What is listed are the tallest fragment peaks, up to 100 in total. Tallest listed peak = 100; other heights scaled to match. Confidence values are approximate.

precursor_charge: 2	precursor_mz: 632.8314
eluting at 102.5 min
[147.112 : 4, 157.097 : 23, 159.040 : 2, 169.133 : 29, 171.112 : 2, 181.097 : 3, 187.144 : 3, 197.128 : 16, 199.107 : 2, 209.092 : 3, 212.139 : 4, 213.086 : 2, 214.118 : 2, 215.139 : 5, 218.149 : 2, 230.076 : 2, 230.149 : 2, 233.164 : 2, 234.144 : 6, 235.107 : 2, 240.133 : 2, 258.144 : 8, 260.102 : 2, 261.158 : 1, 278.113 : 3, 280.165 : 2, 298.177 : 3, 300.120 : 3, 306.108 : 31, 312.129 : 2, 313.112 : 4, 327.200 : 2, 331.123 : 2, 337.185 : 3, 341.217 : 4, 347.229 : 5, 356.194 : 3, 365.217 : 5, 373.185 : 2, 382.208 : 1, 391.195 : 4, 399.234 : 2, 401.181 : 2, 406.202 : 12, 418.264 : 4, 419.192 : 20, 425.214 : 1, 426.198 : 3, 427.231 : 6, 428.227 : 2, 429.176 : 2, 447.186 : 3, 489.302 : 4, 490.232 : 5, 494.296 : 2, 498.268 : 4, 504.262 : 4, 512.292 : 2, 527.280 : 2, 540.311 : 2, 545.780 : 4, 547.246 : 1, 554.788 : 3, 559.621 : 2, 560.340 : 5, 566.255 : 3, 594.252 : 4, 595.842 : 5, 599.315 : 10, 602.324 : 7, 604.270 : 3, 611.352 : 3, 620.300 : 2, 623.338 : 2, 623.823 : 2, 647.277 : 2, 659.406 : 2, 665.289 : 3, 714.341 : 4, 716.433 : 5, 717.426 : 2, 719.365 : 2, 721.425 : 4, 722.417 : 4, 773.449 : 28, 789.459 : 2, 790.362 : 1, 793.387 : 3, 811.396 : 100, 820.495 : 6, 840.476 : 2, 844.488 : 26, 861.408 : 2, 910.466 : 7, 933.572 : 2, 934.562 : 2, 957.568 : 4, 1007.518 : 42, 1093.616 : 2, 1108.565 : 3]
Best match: (carb)-LTPVPDSFFAK
Chance of being right: 99%
PTMs: carbamylation on the N-terminus; Chemical formula: C60H89N13O17; Calculated monoisotopic mass: 1263.6499 Da; Error: -1.3 ppm; Intensity explained: 53%; Cleavages seen: 10 of 10; Species: Homo sapiens; Order not shown by the fragments: none
Matched peaks: 147.11 (y1+), 157.10 (b1+), 169.13 (int PV-CO), 171.11 (int TP-CO), 181.10 (int TP-H2O), 197.13 (int PV), 199.11 (int TP), 213.09 (int PD), 218.15 (y2+), 230.15 (a2+), 235.11 (int SF), 240.13 (b2-H2O+), 258.14 (b2+), 280.17 (int TPV-H2O), 298.18 (int TPV), 300.12 (int PDS), 327.20 (a3+), 337.19 (b3-H2O+), 365.22 (y3+), 406.20 (y7++), 447.19 (int PDSF), 504.26 (y9++), 512.29 (y4+), 545.78 (y10-H2O++), 554.79 (y10++), 594.25 (int PDSFF), 599.32 (y5+), 623.82 (parent-H2O++), 665.29 (int PDSFFA), 714.34 (y6+), 793.39 (y7-H2O+), 811.40 (y7+), 910.47 (y8+), 1007.52 (y9+), 1108.57 (y10+)

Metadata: Organism: Homo sapiens. Protease: trypsin. Fragmented using HCD.